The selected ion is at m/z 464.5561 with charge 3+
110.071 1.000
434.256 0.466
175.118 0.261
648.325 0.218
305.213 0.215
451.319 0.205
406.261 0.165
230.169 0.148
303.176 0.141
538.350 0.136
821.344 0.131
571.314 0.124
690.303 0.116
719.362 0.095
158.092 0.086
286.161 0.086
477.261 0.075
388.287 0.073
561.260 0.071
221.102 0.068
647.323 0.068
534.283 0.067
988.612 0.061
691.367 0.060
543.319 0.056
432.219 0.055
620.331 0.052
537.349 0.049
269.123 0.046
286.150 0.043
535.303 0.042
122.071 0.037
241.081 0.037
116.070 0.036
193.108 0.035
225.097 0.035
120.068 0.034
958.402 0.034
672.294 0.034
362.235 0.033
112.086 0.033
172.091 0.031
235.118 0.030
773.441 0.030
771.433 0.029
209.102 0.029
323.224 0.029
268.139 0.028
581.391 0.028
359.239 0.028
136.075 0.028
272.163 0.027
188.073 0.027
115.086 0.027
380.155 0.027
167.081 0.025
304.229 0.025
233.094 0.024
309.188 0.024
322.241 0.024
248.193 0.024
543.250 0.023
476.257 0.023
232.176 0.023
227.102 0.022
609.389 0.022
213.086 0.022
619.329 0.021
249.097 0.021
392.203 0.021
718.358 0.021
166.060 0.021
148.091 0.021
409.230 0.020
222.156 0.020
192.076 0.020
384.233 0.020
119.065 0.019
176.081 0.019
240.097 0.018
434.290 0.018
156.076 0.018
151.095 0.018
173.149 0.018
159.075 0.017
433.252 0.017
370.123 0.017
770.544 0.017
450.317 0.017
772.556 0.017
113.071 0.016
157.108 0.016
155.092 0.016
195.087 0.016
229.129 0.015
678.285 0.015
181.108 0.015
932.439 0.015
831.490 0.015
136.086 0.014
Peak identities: {"175.12": "y1", "303.18": "y2", "432.22": "y3", "561.26": "y4", "690.30": "y5", "821.34": "y6", "958.40": "y7", "434.26": "b1", "571.31": "b2", "286.16": "b2²⁺", "157.11": "y1-H2O", "158.09": "y1-NH3", "286.15": "y2-NH3", "543.25": "y4-H2O", "672.29": "y5-H2O", "406.26": "a1", "543.32": "a2", "110.07": "imm H", "112.09": "imm R-NH3", "305.21": "whole tag"}
What it could be:
  [TMTpro]-EHMEEEQR, probability 0.99
Elemental formula: C50[13C]7H91N15[15N]2O21S; Precursor error: -0.5 ppm; Share of listed intensity explained: 52%; Bond coverage: 7 of 7; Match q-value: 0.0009; Protein: N-acetylglucosamine-1-phosphotransferase subunits alpha/beta (Gnptab, Q69ZN6); Order taken from the database: none

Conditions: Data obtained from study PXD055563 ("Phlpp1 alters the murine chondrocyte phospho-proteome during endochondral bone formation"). In terms of species, the sample is from Mus musculus. Experimental condition: material: chondrocytes; extract: total protein (unenriched); fraction: 12. Proteins were subjected to digestion with trypsin. The data come from Orbitrap Fusion Lumos.